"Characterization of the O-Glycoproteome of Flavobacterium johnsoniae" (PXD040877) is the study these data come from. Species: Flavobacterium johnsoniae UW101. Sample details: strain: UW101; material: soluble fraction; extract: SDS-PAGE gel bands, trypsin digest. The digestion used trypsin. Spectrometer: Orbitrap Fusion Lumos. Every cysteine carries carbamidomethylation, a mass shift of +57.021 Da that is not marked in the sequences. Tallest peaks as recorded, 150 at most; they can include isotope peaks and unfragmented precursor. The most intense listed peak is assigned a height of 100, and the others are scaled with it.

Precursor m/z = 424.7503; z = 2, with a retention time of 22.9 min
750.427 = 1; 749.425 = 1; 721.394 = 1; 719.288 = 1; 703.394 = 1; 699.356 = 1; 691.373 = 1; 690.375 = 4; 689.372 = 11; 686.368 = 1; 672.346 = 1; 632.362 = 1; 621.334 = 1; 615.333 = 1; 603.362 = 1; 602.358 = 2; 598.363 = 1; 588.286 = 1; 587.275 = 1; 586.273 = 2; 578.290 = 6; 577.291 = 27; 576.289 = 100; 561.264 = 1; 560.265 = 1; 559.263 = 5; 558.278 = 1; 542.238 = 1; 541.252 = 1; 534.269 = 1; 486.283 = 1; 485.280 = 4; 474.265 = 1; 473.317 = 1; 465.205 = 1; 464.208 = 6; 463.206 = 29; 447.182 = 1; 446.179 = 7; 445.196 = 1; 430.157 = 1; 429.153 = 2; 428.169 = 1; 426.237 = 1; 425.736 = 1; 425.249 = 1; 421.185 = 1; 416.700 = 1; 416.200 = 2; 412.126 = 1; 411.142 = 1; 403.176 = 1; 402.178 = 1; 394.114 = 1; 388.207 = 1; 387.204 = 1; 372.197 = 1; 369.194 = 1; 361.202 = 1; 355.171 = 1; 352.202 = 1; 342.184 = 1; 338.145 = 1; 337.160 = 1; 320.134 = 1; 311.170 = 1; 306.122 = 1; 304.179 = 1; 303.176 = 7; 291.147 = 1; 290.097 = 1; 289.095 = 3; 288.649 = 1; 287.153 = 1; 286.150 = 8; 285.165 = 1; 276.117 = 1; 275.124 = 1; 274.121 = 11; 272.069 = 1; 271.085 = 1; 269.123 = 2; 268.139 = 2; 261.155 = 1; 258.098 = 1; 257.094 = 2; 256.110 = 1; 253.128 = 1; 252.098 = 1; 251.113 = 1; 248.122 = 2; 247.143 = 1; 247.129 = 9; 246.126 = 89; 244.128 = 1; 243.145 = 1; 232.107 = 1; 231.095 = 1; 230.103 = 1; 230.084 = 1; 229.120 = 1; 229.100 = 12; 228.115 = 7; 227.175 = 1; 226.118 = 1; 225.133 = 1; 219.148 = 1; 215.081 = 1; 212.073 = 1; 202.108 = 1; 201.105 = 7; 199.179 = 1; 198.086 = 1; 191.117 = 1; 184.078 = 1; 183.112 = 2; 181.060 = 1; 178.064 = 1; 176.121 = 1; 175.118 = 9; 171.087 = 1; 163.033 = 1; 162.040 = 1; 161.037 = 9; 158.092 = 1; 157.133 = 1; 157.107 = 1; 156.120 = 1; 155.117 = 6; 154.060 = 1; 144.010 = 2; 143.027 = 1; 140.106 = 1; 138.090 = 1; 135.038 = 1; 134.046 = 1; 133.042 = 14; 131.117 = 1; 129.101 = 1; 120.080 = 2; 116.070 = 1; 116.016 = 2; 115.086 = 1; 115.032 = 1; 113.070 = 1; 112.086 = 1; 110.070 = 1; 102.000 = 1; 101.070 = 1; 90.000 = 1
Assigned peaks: [(473.317, "y(4)"), (602.358, "y(5) +E"), (749.425, "y(6) +F"), (247.143, "b(2) +VF"), (129.101, "y(1)-H2O"), (219.148, "a(2)"), (112.086, "imm(R-NH3)"), (120.080, "imm(F)"), (603.362, "y(5) isotope"), (750.427, "y(6) isotope")]
Sequence: VFELGRK - 0.60 / another sequence or form - 0.40
Neutral mass: 847.486 Da